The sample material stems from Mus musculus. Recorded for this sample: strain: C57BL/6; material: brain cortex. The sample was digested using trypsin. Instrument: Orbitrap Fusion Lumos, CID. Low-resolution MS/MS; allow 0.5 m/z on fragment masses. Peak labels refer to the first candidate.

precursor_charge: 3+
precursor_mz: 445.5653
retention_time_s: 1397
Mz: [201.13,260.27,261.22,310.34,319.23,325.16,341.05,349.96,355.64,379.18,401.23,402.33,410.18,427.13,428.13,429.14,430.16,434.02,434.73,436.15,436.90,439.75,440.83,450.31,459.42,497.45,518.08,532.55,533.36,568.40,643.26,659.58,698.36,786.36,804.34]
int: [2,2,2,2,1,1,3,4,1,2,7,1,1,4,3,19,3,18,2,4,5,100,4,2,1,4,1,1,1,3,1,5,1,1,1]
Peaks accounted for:
201.13	y3++
401.23	y3+
402.33	y3+ 13C
429.14	b5+
430.16	b5+ 13C
439.75	precursor-H2O+++
568.40	y11++
Possible sequences:
1) QAAASHAPSLPER, probability 0.99
Formula: C56H91N19O19
Share of listed intensity explained: 63%
Species: Mus musculus
Residues whose order the peaks leave open: Q1-A2, A3-S5, H6-L10, P11-R13